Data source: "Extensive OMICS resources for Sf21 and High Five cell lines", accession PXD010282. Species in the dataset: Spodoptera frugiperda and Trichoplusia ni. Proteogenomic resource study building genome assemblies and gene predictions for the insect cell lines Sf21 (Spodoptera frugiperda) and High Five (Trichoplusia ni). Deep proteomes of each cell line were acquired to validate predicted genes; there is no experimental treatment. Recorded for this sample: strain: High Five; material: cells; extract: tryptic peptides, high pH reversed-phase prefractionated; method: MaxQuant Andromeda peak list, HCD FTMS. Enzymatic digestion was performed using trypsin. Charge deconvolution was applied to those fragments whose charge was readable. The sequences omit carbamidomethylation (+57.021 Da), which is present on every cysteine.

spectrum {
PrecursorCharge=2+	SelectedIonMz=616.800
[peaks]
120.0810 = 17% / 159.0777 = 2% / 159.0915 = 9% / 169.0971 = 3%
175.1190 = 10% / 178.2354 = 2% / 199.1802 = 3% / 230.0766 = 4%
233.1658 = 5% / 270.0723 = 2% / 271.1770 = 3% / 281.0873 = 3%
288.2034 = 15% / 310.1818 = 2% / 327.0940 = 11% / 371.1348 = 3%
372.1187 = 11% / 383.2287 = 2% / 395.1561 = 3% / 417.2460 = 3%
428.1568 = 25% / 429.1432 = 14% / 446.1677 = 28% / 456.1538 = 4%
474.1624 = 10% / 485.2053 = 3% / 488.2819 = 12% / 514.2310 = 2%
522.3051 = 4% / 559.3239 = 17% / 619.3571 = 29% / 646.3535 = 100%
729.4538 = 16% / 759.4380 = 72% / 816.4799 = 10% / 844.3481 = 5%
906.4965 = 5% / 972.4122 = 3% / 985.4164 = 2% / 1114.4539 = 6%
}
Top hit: DGN(-nh3)GFISAAELR
ID confidence: fair, 70%
Not ruled out: none found
What each peak is:
| m/z | ion |
|---|---|
| 175.1190 | y1+ |
| 288.2034 | y2+ |
| 417.2460 | y3+ |
| 488.2819 | y4+ |
| 559.3239 | y5+ |
| 646.3535 | y6+ |
| 759.4380 | y7+ |
| 270.0723 | b3+ |
| 327.0940 | b4+ |
| 474.1624 | b5+ |
| 271.1770 | y2-NH3+ |
| 456.1538 | b5-H2O+ |
| 446.1677 | a5+ |
| 159.0777 | int SA |
| 120.0810 | F immonium |